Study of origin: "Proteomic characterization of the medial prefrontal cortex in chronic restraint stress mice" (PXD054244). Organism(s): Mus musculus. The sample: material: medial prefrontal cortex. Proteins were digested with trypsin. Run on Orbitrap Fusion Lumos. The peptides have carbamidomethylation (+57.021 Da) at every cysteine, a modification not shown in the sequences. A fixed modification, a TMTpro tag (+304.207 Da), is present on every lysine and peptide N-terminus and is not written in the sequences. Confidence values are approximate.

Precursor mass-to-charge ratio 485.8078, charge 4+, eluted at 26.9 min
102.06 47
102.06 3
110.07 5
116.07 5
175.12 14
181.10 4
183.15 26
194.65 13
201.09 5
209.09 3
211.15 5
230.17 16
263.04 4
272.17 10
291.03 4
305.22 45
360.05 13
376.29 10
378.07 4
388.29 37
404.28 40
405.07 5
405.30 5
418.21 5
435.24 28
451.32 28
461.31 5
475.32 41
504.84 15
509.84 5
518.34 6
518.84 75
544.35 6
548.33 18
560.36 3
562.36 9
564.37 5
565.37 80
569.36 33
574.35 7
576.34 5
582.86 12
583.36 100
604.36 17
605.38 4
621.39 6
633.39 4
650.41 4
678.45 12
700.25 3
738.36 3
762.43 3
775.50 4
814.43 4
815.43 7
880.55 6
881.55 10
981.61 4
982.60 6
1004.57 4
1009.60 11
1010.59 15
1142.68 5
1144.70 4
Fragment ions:
| m/z | ion |
|---|---|
| 102.06 | Imm-E |
| 183.15 | PI-CO internal |
| 201.09 | AE internal |
| 211.15 | PI internal |
| 305.22 | tag ion |
| 376.29 | a(1) |
| 404.28 | b(1) |
| 451.32 | y(1) |
| 475.32 | b(2) |
| 509.84 | b(4)-H2O²⁺ |
| 518.84 | b(4)²⁺ |
| 544.35 | EK-H2O internal |
| 562.36 | EK internal |
| 565.37 | y(2) |
| 574.35 | b(5)-H2O²⁺ |
| 583.36 | b(5)²⁺ |
| 604.36 | b(3) |
| 633.39 | AEK internal |
| 678.45 | y(3) |
| 762.43 | AEKE internal |
| 775.50 | y(4) |
Possible sequences:
1. VAEKEPINK	0.99
PTMs: only the fixed ones
Formula: C69[13C]21H153N15[15N]6O24
Bond coverage: 8 of 8
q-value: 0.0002
Species: Mus musculus
Neutral mass: 1939.202 Da